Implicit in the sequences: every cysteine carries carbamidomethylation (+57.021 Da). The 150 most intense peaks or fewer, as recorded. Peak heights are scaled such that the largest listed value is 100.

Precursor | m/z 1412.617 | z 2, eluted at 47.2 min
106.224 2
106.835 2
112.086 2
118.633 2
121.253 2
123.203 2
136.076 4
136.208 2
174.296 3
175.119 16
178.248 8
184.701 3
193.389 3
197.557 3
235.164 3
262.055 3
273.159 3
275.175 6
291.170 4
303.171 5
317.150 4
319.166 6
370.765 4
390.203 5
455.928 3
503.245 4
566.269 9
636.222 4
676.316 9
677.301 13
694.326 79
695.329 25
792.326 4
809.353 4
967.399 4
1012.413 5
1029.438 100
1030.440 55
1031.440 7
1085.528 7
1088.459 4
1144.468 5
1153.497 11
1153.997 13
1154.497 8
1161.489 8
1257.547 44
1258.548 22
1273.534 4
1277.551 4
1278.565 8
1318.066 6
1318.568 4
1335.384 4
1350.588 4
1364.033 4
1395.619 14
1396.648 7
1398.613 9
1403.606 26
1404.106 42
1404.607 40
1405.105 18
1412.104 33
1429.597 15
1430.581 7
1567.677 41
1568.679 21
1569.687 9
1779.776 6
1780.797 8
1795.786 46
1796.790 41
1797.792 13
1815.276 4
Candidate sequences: {"(+42.01)-IYAEAGWNRYEGDLDGYDQGYGNR": "long shot"}
Precursor neutral mass: 2823.219 Da
Peaks accounted for: 175.119 [y1 +R] | 566.269 [y5] | 694.326 [y6 +Q] | 809.353 [y7 +D] | 1029.438 [y9 +GY] | 1144.468 [y10 +D] | 1257.547 [y11 +L] | 1429.597 [y13 +GD] | 1153.497 [y20++] | 319.166 [b2 +(+42.01)-IY] | 390.203 [b3 +A] | 1395.619 [b11] | 1567.677 [b13 +GD] | 1795.786 [b15 +LD] | 677.301 [y6-NH3] | 792.326 [y7-NH3] | 1012.413 [y9-NH3] | 1085.528 [b9-H2O] | 291.170 [a2] | 1403.606 [precursor-H2O++] | 112.086 [immonium R-NH3] | 136.076 [immonium Y] | 695.329 [y6 iso1] | 1030.440 [y9 iso1] | 1031.440 [y9 iso2] | 1153.997 [y20++ iso1] | 1154.497 [y20++ iso2] | 1258.548 [y11 iso1] | 1404.106 [precursor-H2O++ iso1] | 1404.607 [precursor-H2O++ iso2] | 1405.105 [precursor-H2O++ iso3] | 1568.679 [b13 iso1] | 1569.687 [b13 iso2] | 1796.790 [b15 iso1] | 1797.792 [b15 iso2]

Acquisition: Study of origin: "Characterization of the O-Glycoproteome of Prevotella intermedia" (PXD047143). Organism of origin: Prevotella intermedia ATCC 25611 = DSM 20706. Conditions of this sample: strain: ATCC 25611. The protease used was trypsin. What were the spectra measured on? Orbitrap Fusion Lumos.